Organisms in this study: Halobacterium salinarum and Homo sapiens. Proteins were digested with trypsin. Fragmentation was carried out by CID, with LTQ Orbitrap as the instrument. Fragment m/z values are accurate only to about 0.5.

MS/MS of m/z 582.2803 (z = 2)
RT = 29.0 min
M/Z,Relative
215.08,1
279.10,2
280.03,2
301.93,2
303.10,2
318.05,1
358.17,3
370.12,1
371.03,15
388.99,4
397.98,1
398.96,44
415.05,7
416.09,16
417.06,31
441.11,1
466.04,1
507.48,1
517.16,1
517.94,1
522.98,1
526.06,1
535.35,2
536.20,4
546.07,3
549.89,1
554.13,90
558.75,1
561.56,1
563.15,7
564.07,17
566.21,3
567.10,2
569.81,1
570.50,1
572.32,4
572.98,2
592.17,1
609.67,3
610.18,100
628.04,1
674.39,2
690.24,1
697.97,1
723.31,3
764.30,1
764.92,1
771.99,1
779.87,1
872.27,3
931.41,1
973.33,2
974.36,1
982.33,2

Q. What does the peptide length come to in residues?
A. Number of residues: 10.

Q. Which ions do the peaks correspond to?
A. 536.20 [b5-H2O], 554.13 [b5], 610.18 [y5], 723.31 [y6]

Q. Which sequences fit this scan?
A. LTPEIPDDTY
P(correct): 85%